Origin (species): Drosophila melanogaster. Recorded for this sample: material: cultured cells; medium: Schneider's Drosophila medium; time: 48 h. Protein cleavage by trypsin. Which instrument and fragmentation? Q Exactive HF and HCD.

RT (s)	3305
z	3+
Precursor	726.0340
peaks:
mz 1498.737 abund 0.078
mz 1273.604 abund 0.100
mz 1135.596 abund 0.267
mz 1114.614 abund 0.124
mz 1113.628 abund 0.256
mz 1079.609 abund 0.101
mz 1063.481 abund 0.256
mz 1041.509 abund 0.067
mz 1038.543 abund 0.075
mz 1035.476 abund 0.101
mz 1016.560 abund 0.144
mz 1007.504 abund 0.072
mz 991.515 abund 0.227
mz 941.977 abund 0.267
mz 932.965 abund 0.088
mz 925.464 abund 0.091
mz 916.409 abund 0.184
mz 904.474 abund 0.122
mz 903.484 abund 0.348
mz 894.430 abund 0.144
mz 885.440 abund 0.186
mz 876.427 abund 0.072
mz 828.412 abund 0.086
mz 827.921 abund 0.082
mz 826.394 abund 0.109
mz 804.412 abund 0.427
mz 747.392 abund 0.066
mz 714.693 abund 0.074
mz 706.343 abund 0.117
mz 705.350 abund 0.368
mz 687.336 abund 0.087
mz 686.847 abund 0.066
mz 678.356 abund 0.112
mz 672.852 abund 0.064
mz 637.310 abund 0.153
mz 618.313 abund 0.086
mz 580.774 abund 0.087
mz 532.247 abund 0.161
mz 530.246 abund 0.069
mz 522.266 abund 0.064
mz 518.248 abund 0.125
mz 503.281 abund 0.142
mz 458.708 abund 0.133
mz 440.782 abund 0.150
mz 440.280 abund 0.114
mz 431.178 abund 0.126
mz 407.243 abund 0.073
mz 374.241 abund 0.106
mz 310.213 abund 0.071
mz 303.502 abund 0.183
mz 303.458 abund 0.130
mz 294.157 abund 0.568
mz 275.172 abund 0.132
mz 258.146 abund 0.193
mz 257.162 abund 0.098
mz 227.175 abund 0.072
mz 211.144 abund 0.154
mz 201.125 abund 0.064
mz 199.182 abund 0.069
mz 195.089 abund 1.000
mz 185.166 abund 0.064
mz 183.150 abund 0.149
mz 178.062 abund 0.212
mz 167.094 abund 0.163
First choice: GHVIDGVSEFPLVVSDEVQK with a sodium ion in place of a proton (+21.982 Da); the site is not settled - 90%
Measured neutral mass: 2175.080 Da
Fragment assignments: 195.089 (b2), 294.157 (b3), 804.412 (y7), 705.350 (y6), 903.484 (y8), 941.977 (y17++), 1113.628 (y10), 1063.481 (b10), 991.515 (y18++), 258.146 (y2-NH3), 885.440 (y16++), 916.409 (b9), 167.094 (a2), 532.247 (b10++), 211.144 (internal PL), 637.310 (b12++), 183.150 (internal PL-CO), 1016.560 (y9), 503.281 (y4), 458.708 (b9++), 275.172 (y2), 431.178 (internal VSDE), 678.356 (b7), 374.241 (y3), 1273.604 (b12), 257.162 (y2-H2O), 932.965 (y17-H2O++), 687.336 (y6-H2O), 580.774 (b11++), 618.313 (y5), 828.412 (b16-H2O++), 827.921 (y15++), 1498.737 (y13), 407.243 (b4), 876.427 (y16-H2O++), 310.213 (internal PLV), 747.392 (b8-H2O), 686.847 (b13++), 522.266 (b5)